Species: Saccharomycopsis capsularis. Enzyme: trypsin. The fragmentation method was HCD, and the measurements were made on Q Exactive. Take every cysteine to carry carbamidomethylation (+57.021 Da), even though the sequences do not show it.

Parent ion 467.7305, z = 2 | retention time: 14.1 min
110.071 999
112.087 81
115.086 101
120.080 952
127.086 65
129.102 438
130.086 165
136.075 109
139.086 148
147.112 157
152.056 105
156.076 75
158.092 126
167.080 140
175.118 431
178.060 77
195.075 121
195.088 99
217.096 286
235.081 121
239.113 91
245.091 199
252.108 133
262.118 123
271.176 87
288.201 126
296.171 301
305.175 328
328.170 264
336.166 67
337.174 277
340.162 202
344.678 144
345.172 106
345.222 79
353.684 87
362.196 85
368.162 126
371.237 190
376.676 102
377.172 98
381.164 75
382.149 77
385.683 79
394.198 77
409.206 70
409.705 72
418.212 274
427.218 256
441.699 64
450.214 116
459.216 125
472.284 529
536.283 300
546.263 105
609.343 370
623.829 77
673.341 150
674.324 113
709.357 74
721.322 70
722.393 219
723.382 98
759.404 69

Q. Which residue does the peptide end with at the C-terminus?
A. Residue: arginine (R).

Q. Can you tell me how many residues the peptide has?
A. Number of residues: 7.

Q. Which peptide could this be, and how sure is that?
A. FNHTM[Oxidation]IR
Reliability: 0.98

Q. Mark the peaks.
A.
- 110.071: imm. H
- 112.087: imm. R-NH3
- 120.080: imm. F
- 158.092: y1-NH3
- 175.118: y1
- 239.113: int(HT)
- 245.091: b2-NH3
- 252.108: int(NH)
- 262.118: b2
- 271.176: y2-NH3
- 288.201: y2
- 305.175: y5-CH4SO^2
- 328.170: y5-H2O^2
- 337.174: y5^2
- 362.196: y6-CH4SO^2
- 371.237: y3-CH4SO
- 381.164: b3-H2O
- 382.149: b3-NH3
- 385.683: y6-NH3^2
- 394.198: y6^2
- 418.212: y3-NH3
- 459.216: parent-NH3^2
- 472.284: y4-CH4SO
- 536.283: y4
- 609.343: y5-CH4SO
- 673.341: y5
- 723.382: y6-CH4SO